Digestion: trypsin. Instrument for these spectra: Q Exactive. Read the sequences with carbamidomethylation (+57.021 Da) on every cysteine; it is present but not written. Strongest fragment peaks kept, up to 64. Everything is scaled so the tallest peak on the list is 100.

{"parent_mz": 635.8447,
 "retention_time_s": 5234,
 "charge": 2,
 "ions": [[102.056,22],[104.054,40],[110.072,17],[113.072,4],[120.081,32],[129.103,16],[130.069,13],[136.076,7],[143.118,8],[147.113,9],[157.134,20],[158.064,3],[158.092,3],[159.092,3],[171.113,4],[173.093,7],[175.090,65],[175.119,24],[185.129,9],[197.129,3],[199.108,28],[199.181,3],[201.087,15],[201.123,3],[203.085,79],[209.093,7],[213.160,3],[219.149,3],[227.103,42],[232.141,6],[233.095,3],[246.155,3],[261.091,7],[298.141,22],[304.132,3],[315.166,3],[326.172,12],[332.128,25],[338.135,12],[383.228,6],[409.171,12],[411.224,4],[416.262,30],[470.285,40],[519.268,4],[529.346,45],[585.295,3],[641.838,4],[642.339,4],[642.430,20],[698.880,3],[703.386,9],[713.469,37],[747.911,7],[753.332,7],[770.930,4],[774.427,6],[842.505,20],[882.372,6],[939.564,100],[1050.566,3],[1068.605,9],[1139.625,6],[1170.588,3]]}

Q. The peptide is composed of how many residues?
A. Residues: 12.

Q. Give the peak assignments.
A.
y1 +R 175.119
y4 +GAI 416.262
y5 +L 529.346
y6 +I 642.430
y7 +A 713.469
y8 +E 842.505
y9 +P 939.564
y9++ 470.285
y10 +E 1068.605
b2 +MA 203.085
b3 +E 332.128
y1-NH3 158.092
a2 175.090
a3 304.132
internal LG-CO 143.118
internal AI-CO 157.134
internal LG 171.113
internal AE-CO 173.093
internal AI 185.129
internal EP-CO 199.108
internal AE 201.087
internal EP-H2O 209.093
internal EP 227.103
internal AEP 298.141
internal PEAI 411.224
imm(E) 102.056
imm(M) 104.054

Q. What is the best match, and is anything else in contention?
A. MAEPEAILGAIR
Conf.: very strong, 99%

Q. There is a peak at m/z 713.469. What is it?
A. The peak at m/z 713.469 belongs to y7, i.e. the last 7 residues (AILGAIR), charge 1+.